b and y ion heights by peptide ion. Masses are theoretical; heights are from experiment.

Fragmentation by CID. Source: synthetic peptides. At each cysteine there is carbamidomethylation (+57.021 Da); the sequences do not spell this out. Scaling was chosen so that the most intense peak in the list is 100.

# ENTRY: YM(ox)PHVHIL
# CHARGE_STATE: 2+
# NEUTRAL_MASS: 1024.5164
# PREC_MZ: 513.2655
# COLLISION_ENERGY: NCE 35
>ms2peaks
245.186, 5 [y2]
311.106, 32 [b2]
358.216, 6 [y6^2]
382.245, 9 [y3]
391.176, 10 [b6^2]
431.734, 4 [y7^2]
447.718, 51 [b7^2]
481.313, 25 [y4]
545.218, 2 [b4]
618.372, 2 [y5]
644.286, 4 [b5]
715.425, 100 [y6]
781.345, 12 [b6]
894.429, 1 [b7]

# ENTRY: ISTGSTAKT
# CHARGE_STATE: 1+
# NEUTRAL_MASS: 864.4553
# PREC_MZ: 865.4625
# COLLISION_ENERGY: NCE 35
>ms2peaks
319.198, 8 [y3]
359.193, 3 [b4]
420.245, 13 [y4]
446.225, 3 [b5]
507.277, 10 [y5]
547.272, 18 [b6]
564.299, 89 [y6]
618.309, 52 [b7]
665.346, 55 [y7]
746.404, 100 [b8]
752.378, 23 [y8]

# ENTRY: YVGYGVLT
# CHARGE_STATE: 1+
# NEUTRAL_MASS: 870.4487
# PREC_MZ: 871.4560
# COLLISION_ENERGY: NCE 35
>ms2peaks
320.160, 4 [b3]
332.218, 3 [y3]
389.239, 2 [y4]
483.224, 5 [b4]
540.245, 15 [b5]
552.303, 10 [y5]
609.324, 26 [y6]
639.314, 81 [b6]
708.393, 3 [y7]
752.398, 100 [b7]